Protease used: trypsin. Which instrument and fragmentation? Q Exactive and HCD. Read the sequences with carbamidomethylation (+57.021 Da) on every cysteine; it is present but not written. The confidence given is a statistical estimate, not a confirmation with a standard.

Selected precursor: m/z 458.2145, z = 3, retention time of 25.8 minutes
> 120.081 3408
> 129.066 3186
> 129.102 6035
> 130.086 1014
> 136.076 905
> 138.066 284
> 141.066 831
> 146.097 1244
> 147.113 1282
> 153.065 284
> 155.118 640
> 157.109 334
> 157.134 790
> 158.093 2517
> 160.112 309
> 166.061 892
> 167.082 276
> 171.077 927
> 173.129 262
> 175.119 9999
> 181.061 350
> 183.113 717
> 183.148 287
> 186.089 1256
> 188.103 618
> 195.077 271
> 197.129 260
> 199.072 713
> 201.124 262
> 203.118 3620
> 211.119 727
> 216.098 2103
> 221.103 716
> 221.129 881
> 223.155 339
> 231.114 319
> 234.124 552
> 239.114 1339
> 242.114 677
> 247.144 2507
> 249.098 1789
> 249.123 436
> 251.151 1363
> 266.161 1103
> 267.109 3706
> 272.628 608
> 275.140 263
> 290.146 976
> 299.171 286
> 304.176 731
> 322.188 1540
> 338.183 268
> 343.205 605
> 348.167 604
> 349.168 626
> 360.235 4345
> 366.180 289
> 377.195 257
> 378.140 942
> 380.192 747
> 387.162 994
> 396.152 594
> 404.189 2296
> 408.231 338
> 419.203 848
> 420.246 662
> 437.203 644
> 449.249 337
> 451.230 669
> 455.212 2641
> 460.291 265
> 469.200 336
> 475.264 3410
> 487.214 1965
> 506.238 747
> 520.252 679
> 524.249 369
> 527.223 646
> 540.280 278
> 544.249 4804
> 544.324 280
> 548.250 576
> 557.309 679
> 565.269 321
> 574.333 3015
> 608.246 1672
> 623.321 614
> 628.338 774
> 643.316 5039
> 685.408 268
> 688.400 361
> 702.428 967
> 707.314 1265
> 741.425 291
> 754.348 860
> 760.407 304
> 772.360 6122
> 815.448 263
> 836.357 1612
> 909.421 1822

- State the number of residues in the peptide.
  Residues: 12.

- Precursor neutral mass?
  Result 1371.622 Da; calc: (m/z − 1.00728) × 3.

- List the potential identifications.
  TNALHEVGM[Oxidation]NDR
Estimated confidence: almost certain
Lower-ranked matches: -

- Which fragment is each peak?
  175.12 (y1); 290.15 (y2); 404.19 (y3); 608.25 (y5); 707.31 (y6); 836.36 (y7); 487.21 (y8(2+)); 216.10 (b2); 157.11 (y1-18); 158.09 (y1-17); 387.16 (y3-17); 267.11 (y4-18(2+)); 544.25 (y5-64); 643.32 (y6-64); 772.36 (y7-64); 909.42 (y8-64); 455.21 (y8-64(2+)); 199.07 (b2-17); 520.25 (b5-17); 188.10 (a2); 299.17 (NAL internal); 322.19 (ALH internal); 348.17 (HEV-18 internal); 366.18 (HEV internal); 380.19 (LHE internal); 451.23 (ALHE internal)

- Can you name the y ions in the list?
  y1, y2, y3, y5, y6, y7 and y8.